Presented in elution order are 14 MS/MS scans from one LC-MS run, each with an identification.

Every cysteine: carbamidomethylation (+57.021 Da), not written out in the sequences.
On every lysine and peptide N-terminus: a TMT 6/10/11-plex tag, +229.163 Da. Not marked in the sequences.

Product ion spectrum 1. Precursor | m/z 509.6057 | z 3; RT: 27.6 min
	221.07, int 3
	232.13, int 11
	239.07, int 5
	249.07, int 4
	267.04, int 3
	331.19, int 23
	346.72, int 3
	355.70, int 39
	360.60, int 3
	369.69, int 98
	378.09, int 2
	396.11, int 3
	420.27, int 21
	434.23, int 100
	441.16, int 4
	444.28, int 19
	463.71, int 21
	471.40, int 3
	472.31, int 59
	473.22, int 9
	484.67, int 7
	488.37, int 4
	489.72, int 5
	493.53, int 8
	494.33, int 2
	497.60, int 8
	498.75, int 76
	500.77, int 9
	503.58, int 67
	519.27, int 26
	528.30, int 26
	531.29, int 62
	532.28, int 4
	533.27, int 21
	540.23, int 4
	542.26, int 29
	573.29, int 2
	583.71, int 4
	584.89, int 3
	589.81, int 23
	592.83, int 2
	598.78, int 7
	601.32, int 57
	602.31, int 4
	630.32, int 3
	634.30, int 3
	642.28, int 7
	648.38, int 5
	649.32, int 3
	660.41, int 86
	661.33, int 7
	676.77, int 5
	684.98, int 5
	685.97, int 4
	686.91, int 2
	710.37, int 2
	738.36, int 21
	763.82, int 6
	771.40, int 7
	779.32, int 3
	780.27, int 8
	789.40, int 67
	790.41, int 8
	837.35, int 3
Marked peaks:
232.13 y2+
331.19 y3+
444.28 y4+
531.29 y5+
660.41 y6+
789.40 y7+
463.71 y8++
528.30 y9++
592.83 y10++
472.31 b2+
601.32 b3+
738.36 b4+
369.69 b4++
434.23 b5++
498.75 b6++
542.26 b7++
598.78 b8++
648.38 b9++
771.40 y7-H2O+
519.27 y9-H2O++
533.27 b7-H2O++
589.81 b8-H2O++
573.29 a3+
503.58 precursor-H2O+++
473.22 b2+ isotope
532.28 y5+ isotope
602.31 b3+ isotope
661.33 y6+ isotope
790.41 y7+ isotope
Call: LEEHEESLVGR
Estimated confidence: very high, 99%
Explained intensity: 83%
Protein's organism: Homo sapiens

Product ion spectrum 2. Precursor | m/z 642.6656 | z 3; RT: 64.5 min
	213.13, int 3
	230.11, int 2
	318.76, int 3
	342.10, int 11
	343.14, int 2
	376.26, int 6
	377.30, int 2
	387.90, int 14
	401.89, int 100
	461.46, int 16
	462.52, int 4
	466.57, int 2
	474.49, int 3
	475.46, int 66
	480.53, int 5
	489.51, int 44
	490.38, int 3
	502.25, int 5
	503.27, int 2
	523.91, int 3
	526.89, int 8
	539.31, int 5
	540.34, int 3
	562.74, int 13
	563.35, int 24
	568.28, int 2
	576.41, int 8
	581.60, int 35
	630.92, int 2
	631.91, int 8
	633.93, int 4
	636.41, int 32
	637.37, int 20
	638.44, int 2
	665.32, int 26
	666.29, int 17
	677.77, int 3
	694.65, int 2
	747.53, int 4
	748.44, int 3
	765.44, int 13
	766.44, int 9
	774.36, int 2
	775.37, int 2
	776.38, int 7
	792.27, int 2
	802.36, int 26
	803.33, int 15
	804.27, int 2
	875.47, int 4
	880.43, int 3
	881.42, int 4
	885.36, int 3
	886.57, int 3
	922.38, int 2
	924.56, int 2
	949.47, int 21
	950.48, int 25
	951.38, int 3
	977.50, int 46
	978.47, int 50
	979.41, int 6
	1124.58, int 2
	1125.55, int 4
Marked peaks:
376.26 y1+
539.31 y2+
636.41 y3+
318.76 y3++
765.44 y4+
880.43 y5+
977.50 y6+
489.51 y6++
1124.58 y7+
562.74 y7++
502.25 b3+
665.32 b4+
802.36 b5+
401.89 b5++
949.47 b6+
475.46 b6++
523.91 b7++
581.60 b8++
377.30 y1+ isotope
503.27 b3+ isotope
803.33 b5+ isotope
Call: SNAYHFPDEPYK
Estimated confidence: very high, 99%
Explained intensity: 61%
Protein's organism: Homo sapiens

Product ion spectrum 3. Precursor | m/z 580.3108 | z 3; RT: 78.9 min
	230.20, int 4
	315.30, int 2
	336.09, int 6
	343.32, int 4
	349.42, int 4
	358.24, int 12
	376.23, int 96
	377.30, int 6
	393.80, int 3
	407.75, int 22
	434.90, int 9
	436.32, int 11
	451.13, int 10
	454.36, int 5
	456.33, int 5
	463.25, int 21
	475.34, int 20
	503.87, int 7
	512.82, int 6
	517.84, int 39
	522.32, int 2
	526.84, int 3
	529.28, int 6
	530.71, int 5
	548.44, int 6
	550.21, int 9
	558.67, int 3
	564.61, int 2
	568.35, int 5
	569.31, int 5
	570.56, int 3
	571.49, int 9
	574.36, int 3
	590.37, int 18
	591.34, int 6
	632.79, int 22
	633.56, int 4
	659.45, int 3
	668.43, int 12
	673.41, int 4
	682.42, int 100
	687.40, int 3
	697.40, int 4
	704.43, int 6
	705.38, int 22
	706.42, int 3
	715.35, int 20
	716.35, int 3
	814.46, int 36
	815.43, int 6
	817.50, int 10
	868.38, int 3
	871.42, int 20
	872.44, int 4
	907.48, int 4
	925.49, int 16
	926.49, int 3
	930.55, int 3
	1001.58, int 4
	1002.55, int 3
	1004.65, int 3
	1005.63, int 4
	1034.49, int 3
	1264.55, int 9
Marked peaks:
376.23 y1+
475.34 y2+
590.37 y3+
705.38 y4+
868.38 y5+
434.90 y5++
925.49 y6+
463.25 y6++
512.82 y7++
529.28 b3+
715.35 b4+
814.46 b5+
407.75 b5++
871.42 b6+
436.32 b6++
1034.49 b7+
517.84 b7++
1264.55 b9+
632.79 b9++
682.42 b10++
907.48 y6-H2O+
697.40 b4-H2O+
673.41 b10-H2O++
358.24 y1-H2O+ or b4++
377.30 y1+ isotope
591.34 y3+ isotope
706.42 y4+ isotope
716.35 b4+ isotope
815.43 b5+ isotope
872.44 b6+ isotope
926.49 y6+ isotope
Call: GNQWVGYDDVK
Estimated confidence: very high, 99%
Explained intensity: 78%
Protein's organism: Homo sapiens

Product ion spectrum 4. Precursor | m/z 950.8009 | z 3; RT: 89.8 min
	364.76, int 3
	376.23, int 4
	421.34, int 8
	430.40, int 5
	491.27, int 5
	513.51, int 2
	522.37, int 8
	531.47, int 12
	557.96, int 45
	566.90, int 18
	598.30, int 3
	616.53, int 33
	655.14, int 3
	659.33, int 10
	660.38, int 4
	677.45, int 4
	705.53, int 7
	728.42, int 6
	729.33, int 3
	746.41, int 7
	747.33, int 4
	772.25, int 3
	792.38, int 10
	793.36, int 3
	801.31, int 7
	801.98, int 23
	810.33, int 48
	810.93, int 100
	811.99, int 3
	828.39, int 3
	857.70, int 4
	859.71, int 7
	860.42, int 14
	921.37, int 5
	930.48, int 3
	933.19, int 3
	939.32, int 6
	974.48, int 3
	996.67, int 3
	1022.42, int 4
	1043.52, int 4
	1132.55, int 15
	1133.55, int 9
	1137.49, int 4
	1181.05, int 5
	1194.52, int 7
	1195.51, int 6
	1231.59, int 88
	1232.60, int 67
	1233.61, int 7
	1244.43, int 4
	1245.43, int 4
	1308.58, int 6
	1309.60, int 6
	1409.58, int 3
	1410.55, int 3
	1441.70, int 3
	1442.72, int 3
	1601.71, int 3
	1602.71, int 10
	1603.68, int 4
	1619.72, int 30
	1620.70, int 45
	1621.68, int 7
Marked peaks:
376.23 y1+
491.27 y2+
677.45 y4+
792.38 y5+
921.37 y6+
1022.42 y7+
1137.49 y8+
1194.52 y9+
1308.58 y10+
1409.58 y11+
705.53 y11++
1619.72 y13+
810.33 y13++
996.67 y17++
659.33 b4+
746.41 b5+
974.48 b7+
1132.55 b9+
566.90 b9++
1231.59 b10+
616.53 b10++
1441.70 b12+
1601.71 y13-H2O+
1602.71 y13-NH3+
728.42 b5-H2O+
421.34 b6-H2O++
1043.52 b8-H2O+
531.47 b8++ or b3+
747.33 b5+ isotope
793.36 y5+ isotope
1133.55 b9+ isotope
1195.51 y9+ isotope
1232.60 b10+ isotope
1410.55 y11+ isotope
1442.72 b12+ isotope
1603.68 y13-NH3+ isotope
Call: TEAQSLDSAVPLTNGDTEDDADK
Estimated confidence: very high, 99%
Explained intensity: 58%
Protein's organism: Homo sapiens

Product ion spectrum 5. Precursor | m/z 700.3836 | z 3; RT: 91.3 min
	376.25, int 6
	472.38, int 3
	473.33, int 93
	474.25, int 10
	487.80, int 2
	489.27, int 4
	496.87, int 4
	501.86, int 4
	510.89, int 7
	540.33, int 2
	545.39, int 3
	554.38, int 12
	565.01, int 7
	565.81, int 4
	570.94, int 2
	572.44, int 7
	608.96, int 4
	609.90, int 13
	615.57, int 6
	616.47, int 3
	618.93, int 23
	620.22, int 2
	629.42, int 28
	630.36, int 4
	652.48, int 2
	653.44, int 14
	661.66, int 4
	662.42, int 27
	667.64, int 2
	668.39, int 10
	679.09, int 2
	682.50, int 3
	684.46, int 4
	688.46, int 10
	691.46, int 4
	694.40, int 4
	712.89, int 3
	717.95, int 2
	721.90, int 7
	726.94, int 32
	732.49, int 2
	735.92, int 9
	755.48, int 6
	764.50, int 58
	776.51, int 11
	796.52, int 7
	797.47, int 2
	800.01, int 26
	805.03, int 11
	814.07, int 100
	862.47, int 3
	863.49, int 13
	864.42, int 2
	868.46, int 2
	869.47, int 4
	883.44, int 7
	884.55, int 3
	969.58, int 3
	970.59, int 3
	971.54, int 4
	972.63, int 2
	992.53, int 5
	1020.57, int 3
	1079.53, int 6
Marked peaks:
376.25 y1+
473.33 y2+
572.44 y3+
629.42 y4+
776.51 y5+
863.49 y6+
992.53 y7+
496.87 y7++
1079.53 y8+
540.33 y8++
608.96 y9++
652.48 y10++
489.27 b2+
796.52 b5+
883.44 b6+
1020.57 b7+
510.89 b7++
618.93 b9++
662.42 b10++
735.92 b11++
764.50 b12++
814.07 b13++
862.47 b14++
609.90 b9-H2O++
653.44 b10-H2O++
726.94 b11-H2O++
805.03 b13-H2O++
554.38 b8++ or y3-H2O+
474.25 y2+ isotope
630.36 y4+ isotope
797.47 b5+ isotope
864.42 y6+ isotope
884.55 b6+ isotope
Call: VCPPLSHSESFGVPK
Estimated confidence: very high, 99%
Explained intensity: 79%
Protein's organism: Homo sapiens

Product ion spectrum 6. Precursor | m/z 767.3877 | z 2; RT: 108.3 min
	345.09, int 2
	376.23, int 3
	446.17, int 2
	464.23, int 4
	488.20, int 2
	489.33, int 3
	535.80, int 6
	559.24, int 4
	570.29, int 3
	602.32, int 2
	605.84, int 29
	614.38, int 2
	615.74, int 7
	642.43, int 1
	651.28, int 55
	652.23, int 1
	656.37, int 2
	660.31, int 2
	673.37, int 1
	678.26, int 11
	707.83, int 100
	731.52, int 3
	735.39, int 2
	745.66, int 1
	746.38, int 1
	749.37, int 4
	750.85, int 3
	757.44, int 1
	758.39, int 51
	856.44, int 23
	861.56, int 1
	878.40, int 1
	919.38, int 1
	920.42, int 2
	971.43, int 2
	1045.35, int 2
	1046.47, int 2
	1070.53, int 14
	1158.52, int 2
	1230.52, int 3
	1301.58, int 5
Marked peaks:
464.23 y4+
678.26 y6+
1046.47 y10+
488.20 b2+
656.37 b4+
856.44 b6+
971.43 b7+
1070.53 b8+
1230.52 b9+
1301.58 b10+
660.31 y6-H2O+
758.39 precursor-H2O++
Call: EEPATVDVCALT
Estimated confidence: very high, 99%
Explained intensity: 33%
Protein's organism: Homo sapiens

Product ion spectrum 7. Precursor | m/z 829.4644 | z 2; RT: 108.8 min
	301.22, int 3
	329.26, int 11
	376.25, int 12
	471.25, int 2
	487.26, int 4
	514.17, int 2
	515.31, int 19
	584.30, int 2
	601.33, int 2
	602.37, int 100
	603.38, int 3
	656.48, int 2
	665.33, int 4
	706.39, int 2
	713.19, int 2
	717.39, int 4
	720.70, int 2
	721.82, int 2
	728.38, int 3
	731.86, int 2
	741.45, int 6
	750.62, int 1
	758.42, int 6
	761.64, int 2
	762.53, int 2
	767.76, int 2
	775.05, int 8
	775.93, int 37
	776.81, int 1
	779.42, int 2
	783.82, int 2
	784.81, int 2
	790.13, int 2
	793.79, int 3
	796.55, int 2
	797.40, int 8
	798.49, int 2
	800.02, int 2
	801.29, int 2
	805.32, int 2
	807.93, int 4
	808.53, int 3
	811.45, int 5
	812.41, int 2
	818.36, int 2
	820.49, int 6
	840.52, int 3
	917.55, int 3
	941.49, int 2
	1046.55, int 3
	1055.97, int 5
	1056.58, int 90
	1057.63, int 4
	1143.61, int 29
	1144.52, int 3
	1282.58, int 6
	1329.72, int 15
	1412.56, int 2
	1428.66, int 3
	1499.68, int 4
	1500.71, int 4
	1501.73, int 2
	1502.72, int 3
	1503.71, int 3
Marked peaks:
376.25 y1+
602.37 y3+
717.39 y4+
818.36 y5+
917.55 y6+
1046.55 y7+
1143.61 y8+
1329.72 y9+
665.33 y9++
329.26 b1+
515.31 b2+
741.45 b4+
840.52 b5+
941.49 b6+
1056.58 b7+
1282.58 b9+
301.22 a1+
820.49 precursor-H2O++
603.38 y3+ isotope
1057.63 b7+ isotope
1144.52 y8+ isotope
Call: VWPEVTDPEK
Estimated confidence: very high, 99%
Explained intensity: 68%
Protein's organism: Homo sapiens

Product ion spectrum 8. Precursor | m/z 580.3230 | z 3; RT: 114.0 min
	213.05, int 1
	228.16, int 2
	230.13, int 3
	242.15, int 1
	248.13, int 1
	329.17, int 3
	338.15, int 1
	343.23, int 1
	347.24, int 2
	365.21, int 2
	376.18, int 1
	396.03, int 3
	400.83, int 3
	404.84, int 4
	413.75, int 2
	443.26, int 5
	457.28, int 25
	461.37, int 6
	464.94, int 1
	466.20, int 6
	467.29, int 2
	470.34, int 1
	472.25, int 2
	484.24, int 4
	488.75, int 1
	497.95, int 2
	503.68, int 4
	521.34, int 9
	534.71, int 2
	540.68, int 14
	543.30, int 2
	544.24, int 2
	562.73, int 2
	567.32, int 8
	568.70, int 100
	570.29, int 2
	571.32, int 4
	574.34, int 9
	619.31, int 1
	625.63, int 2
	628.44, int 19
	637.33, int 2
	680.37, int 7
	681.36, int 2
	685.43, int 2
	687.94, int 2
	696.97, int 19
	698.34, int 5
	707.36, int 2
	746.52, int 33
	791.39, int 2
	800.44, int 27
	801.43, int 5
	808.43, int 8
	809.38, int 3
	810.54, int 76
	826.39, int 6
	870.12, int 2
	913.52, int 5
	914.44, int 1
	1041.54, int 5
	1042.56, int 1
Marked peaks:
484.24 y4+
698.34 y6+
826.39 y7+
472.25 b2+
571.32 b3+
800.44 b6+
913.52 b7+
457.28 b7++
1041.54 b8+
521.34 b8++
696.97 b11++
746.52 b12++
810.54 b13++
230.13 y2-H2O+
329.17 y3-H2O+
466.20 y4-H2O+
567.32 y5-H2O+
680.37 y6-H2O+
808.43 y7-H2O+
404.84 y7-H2O++
461.37 y8-H2O++
568.70 b9-H2O++
628.44 b4+ or b10++
574.34 precursor-H2O+++
467.29 y4-H2O+ isotope
681.36 y6-H2O+ isotope
914.44 b7+ isotope
1042.56 b8+ isotope
Call: LEVGGDIQLTHVQT
Estimated confidence: very high, 99%
Explained intensity: 83%

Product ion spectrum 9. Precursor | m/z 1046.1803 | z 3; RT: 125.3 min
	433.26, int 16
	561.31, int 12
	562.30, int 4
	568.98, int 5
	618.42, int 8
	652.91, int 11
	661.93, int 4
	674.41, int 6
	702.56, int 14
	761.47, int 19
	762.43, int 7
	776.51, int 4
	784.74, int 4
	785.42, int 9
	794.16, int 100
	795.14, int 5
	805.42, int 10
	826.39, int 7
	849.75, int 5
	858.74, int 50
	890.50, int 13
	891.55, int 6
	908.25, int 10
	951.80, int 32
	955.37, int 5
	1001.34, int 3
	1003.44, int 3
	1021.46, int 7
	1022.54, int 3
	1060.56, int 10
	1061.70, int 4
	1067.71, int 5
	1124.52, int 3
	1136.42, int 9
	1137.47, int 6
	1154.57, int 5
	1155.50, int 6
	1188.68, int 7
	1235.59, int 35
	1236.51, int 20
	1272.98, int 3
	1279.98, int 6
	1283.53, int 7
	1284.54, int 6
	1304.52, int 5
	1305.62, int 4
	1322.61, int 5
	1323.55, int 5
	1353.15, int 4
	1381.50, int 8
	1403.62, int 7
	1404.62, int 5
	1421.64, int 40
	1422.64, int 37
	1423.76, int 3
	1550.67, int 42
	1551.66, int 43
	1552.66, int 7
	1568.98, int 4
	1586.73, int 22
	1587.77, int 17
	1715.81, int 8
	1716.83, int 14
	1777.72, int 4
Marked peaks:
433.26 y2+
561.31 y3+
674.41 y4+
761.47 y5+
890.50 y6+
1060.56 y8+
1188.68 y9+
1586.73 y13+
794.16 y13++
1715.81 y14+
858.74 y14++
951.80 y16++
805.42 b5+
1021.46 b7+
1136.42 b8+
1235.59 b9+
618.42 b9++
1322.61 b10+
1421.64 b11+
1550.67 b12+
1304.52 b10-H2O+
1403.62 b11-H2O+
908.25 y15++ or b15-H2O++
562.30 y3+ isotope
762.43 y5+ isotope
891.55 y6+ isotope
1022.54 b7+ isotope
1061.70 y8+ isotope
1137.47 b8+ isotope
1236.51 b9+ isotope
1305.62 b10-H2O+ isotope
1323.55 b10+ isotope
1404.62 b11-H2O+ isotope
1422.64 b11+ isotope
1551.66 b12+ isotope
1587.77 y13+ isotope
Call: ADEM(ox)LSEDVSVEPEGDQGLESLQGK
Estimated confidence: very high, 99%
Explained intensity: 80%
Protein's organism: Homo sapiens

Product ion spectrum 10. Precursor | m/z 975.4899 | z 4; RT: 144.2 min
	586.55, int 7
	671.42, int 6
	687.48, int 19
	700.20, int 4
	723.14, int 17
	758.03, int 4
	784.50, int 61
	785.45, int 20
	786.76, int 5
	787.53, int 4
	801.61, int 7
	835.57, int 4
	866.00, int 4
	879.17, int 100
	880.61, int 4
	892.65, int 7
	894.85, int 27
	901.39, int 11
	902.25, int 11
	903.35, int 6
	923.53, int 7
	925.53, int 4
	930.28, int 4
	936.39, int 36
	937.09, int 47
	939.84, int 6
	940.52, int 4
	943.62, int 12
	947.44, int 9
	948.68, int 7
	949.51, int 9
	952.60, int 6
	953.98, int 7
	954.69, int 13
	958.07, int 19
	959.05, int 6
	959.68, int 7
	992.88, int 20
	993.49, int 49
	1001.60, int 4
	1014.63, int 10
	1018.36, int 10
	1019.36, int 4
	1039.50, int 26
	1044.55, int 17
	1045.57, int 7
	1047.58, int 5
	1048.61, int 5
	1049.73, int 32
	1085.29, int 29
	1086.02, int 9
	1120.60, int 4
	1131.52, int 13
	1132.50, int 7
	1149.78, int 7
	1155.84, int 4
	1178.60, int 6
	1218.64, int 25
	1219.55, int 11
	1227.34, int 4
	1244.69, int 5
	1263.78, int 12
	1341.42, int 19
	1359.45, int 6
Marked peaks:
687.48 y9++
723.14 y10++
879.17 y13++
936.39 y14++
993.49 y15++
1049.73 y16++
1085.29 y17++
1149.78 y18++
1341.42 y22++
894.85 y22+++
1039.50 y26+++
671.42 b5+
784.50 b6+
1044.55 b8+
1131.52 b9+
1218.64 b10+
901.39 b16++
958.07 b17++
1014.63 b18++
1263.78 b23++
785.45 b6+ isotope
1045.57 b8+ isotope
1132.50 b9+ isotope
1219.55 b10+ isotope
Call: TGPEGLPYSSPDNGEAILDPSQAPRPFNEPCK
Estimated confidence: very high, 99%
Explained intensity: 66%
Protein's organism: Homo sapiens

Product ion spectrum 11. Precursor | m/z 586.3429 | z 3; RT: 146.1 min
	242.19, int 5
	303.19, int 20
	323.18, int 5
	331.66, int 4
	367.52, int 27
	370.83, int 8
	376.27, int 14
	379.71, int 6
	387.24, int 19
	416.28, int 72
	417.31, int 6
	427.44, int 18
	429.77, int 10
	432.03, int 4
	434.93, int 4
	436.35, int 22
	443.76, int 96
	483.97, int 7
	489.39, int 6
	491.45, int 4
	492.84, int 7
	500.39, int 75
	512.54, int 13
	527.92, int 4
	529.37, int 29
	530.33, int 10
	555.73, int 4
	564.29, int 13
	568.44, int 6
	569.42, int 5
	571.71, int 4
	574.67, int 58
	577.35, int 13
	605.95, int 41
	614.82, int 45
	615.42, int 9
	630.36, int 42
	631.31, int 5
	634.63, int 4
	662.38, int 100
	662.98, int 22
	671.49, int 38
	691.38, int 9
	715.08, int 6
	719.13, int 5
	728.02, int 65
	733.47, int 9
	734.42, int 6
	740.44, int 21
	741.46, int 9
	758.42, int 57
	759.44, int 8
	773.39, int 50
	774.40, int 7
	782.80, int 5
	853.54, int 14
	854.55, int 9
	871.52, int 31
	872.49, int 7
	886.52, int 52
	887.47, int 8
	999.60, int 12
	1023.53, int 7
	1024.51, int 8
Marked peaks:
303.19 y2+
416.28 y3+
529.37 y4+
630.36 y5+
758.42 y6+
379.71 y6++
871.52 y7+
436.35 y7++
492.84 y8++
773.39 b5+
387.24 b5++
886.52 b6+
443.76 b6++
999.60 b7+
500.39 b7++
564.29 b8++
671.49 b10++
728.02 b11++
740.44 y6-H2O+
853.54 y7-H2O+
427.44 y7-H2O++
434.93 b6-H2O++
491.45 b7-H2O++
662.38 b10-H2O++
614.82 b9++ or y10++
417.31 y3+ isotope
631.31 y5+ isotope
741.46 y6-H2O+ isotope
759.44 y6+ isotope
774.40 b5+ isotope
854.55 y7-H2O+ isotope
872.49 y7+ isotope
887.47 b6+ isotope
Call: ATQDQILQTLIQR
Estimated confidence: very high, 99%
Explained intensity: 74%
Protein's organism: Homo sapiens

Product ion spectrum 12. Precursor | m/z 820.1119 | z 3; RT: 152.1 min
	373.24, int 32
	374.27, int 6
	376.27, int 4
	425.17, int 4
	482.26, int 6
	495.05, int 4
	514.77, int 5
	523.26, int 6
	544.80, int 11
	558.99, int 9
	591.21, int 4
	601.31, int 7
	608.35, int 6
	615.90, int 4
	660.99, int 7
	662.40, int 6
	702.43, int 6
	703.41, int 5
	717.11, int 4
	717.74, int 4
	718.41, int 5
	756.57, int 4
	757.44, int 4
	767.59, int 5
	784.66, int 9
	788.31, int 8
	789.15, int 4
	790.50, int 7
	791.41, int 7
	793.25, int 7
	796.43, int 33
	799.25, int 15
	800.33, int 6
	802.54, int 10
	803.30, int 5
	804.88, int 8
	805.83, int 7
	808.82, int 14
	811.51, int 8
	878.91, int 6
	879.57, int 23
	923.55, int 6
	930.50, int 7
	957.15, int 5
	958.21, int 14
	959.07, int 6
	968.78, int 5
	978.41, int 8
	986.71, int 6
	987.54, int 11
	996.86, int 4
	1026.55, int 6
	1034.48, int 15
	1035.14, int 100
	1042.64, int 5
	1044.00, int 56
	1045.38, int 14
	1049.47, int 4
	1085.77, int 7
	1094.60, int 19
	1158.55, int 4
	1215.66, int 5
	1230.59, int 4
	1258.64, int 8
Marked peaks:
373.24 y3+
702.43 y6+
788.31 b5+
1045.38 b8+
558.99 b9++
878.91 b15++
1044.00 b18++
1034.48 b18-H2O++
978.41 b17-H2O++ or b17-NH3++
374.27 y3+ isotope
789.15 b5+ isotope
Call: QM(ox)LLGASVALENGNIDTITPR
Estimated confidence: high, 90%
Explained intensity: 25%
Protein's organism: Homo sapiens

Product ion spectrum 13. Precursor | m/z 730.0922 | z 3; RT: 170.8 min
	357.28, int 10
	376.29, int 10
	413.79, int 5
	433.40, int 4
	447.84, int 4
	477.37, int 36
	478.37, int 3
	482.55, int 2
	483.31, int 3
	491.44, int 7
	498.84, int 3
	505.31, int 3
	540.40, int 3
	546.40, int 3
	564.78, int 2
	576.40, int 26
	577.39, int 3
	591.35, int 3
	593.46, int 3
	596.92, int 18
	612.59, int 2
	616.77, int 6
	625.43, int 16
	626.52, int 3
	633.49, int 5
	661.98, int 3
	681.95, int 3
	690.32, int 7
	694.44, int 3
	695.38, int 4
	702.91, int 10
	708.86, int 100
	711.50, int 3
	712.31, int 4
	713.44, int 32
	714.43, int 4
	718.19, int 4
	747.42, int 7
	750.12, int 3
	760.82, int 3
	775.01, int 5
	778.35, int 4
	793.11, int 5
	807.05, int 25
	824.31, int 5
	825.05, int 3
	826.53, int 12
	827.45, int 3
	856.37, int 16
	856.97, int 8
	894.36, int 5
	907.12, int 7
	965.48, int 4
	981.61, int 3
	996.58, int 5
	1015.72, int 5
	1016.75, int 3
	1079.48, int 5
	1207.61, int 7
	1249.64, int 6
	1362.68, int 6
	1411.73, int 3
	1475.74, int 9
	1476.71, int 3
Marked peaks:
376.29 y1+
477.37 y2+
576.40 y3+
713.44 y4+
357.28 y4++
826.53 y5+
413.79 y5++
996.58 y7+
498.84 y7++
612.59 y9++
750.12 y12++
591.35 b3+
690.32 b4+
747.42 b5+
894.36 b6+
965.48 b7+
1079.48 b8+
540.40 b8++
596.92 b9++
1249.64 b10+
625.43 b10++
1362.68 b11+
681.95 b11++
1475.74 b12+
807.05 b13++
856.37 b14++
907.12 b15++
478.37 y2+ isotope
577.39 y3+ isotope
714.43 y4+ isotope
827.45 y5+ isotope
1476.71 b12+ isotope
Call: DM(ox)VVGFANLGILHVTK
Estimated confidence: very high, 99%
Explained intensity: 57%
Protein's organism: Homo sapiens

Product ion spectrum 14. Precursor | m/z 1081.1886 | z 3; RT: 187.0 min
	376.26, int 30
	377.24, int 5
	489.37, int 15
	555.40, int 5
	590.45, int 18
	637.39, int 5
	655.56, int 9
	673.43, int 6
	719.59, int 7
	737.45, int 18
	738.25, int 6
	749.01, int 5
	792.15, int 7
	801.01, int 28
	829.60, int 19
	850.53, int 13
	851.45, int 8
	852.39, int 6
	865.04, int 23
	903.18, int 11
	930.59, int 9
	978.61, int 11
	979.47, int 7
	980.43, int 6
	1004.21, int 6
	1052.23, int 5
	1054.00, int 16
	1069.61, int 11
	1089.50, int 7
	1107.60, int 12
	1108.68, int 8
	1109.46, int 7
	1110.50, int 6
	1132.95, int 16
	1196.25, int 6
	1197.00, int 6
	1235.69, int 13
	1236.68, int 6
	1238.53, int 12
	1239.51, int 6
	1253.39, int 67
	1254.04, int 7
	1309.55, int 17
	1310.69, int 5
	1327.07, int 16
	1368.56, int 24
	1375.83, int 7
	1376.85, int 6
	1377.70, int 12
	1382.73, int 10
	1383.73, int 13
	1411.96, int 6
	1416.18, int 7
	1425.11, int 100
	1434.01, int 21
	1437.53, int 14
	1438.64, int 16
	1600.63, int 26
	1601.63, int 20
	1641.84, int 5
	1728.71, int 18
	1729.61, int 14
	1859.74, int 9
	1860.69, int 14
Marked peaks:
376.26 y1+
489.37 y2+
590.45 y3+
737.45 y4+
850.53 y5+
978.61 y6+
1107.60 y7+
1235.69 y8+
1382.73 y9+
1641.84 y12+
903.18 y13++
1425.11 y22++
637.39 b3+
852.39 b5+
1238.53 b8+
1309.55 b9+
1437.53 b10+
1600.63 b11+
801.01 b11++
829.60 b12++
1728.71 b13+
865.04 b13++
1859.74 b14+
930.59 b14++
1004.21 b15++
1132.95 b17++
1197.00 b18++
1253.39 b19++
1327.07 b20++
1434.01 b22++
1416.18 y22-H2O++
1368.56 b21-H2O++ or b21-NH3++
377.24 y1+ isotope
738.25 y4+ isotope
851.45 y5+ isotope
979.47 y6+ isotope
1108.68 y7+ isotope
1236.68 y8+ isotope
1239.51 b8+ isotope
1310.69 b9+ isotope
1438.64 b10+ isotope
1601.63 b11+ isotope
1729.61 b13+ isotope
Call: YEDSQQEEAQYGAMFQEQLM(ox)TLK
Estimated confidence: very high, 99%
Explained intensity: 81%
Protein's organism: Homo sapiens

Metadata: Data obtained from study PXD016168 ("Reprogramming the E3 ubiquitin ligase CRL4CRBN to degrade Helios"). Sample origin: Homo sapiens. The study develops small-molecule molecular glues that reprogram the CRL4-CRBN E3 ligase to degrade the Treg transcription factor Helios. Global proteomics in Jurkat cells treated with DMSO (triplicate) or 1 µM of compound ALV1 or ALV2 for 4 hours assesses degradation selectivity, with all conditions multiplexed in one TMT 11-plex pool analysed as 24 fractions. Experimental condition: run type: fraction series; strain: Jurkat; material: cells; health: T-cell acute lymphoblastic leukemia cell line; time: 4 hours; tmt channels: vehicle (DMSO) x3, ALV1 1 µM, ALV2 1 µM; fraction: 2. Digest: trypsin. Instrument used: Orbitrap Fusion Lumos. Fragmentation used: CID. Fragments were measured at unit resolution, so match them within 0.5 m/z.